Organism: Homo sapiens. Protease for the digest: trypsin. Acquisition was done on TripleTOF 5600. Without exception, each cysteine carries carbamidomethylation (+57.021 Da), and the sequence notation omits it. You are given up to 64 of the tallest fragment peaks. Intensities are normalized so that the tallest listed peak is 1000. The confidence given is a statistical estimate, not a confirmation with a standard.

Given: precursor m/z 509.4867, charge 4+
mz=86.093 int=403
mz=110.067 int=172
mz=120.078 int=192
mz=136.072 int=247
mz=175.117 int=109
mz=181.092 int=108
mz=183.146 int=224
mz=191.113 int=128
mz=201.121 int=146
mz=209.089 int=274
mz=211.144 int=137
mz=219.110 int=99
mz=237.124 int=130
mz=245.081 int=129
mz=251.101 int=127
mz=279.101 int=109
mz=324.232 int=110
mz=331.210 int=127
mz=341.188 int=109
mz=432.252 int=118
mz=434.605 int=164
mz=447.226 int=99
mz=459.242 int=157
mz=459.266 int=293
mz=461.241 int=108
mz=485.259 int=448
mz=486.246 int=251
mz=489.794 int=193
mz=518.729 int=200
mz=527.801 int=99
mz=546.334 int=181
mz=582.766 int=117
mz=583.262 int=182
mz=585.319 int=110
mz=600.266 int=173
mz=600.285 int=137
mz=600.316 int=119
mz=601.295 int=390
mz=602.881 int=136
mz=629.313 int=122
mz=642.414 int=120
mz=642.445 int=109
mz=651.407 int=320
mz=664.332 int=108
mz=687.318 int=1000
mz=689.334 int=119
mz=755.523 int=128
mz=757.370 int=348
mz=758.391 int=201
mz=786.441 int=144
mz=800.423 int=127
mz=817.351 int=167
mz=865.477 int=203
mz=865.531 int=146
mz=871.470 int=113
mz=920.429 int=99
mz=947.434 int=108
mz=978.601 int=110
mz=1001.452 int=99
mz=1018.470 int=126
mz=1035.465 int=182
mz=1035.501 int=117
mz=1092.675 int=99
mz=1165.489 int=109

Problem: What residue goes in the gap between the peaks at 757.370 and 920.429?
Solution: Observed 163.059, residue mass 163.063, matched to tyrosine (Y).

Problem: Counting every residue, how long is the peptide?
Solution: It contains 17 residues.

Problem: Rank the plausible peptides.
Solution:
  AFTHTAQYDEAISDYFR (0.99)

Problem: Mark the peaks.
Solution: y1 at 175.12, y3 at 485.26, b10^2 at 582.77, y4-NH3 at 583.26, y4 at 600.29, b6 at 629.31, y5 at 687.32, b7 at 757.37, b8 at 920.43, b9 at 1035.47

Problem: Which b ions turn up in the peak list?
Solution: b6, b7, b8, b9 and b10.